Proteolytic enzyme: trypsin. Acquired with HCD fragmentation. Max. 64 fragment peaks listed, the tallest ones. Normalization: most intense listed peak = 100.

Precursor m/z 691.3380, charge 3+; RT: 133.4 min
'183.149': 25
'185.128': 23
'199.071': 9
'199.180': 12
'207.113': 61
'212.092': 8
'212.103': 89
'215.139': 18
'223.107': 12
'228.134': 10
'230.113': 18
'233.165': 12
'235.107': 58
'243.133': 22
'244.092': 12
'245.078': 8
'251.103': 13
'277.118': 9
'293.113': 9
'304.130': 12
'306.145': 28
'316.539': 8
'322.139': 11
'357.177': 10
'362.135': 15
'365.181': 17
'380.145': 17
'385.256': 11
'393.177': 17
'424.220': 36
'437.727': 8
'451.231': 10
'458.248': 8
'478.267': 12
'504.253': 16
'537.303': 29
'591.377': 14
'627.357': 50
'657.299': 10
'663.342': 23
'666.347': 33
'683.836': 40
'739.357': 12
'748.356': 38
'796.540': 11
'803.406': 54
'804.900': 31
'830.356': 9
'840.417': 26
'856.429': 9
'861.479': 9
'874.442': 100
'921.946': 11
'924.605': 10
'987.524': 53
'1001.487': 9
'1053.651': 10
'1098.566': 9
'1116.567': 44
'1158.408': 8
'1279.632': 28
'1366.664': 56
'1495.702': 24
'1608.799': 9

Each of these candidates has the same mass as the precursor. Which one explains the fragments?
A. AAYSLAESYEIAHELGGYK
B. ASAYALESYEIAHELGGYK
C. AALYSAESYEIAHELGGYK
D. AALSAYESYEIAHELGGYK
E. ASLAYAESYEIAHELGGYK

Candidate B.

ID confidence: 99%
Marked peaks: internal AL at 185.128 | internal AY-CO at 207.113 | b3-H2O at 212.103 | internal LE-CO at 215.139 | internal SY-CO at 223.107 | internal LGG at 228.134 | b3 at 230.113 | internal AY at 235.107 | internal LE at 243.133 | internal SY at 251.103 | internal YE at 293.113 | internal SAY-H2O at 304.130 | internal AYA at 306.145 | internal SAY at 322.139 | internal ELGG at 357.177 | internal ESY-H2O at 362.135 | a4 at 365.181 | internal ESY at 380.145 | b4 at 393.177 | y4 at 424.220 | y8^2 at 437.727 | internal EIAH at 451.231 | y5 at 537.303 | y6 at 666.347 | y12^2 at 683.836 | y13-H2O^2 at 739.357 | y13^2 at 748.356 | y7 at 803.406 | y14^2 at 804.900 | y15^2 at 840.417 | y8-H2O at 856.429 | y8 at 874.442 | y16^2 at 921.946 | y9 at 987.524 | y10-H2O at 1098.566 | y10 at 1116.567 | y11 at 1279.632 | y12 at 1366.664 | y13 at 1495.702 | y14 at 1608.799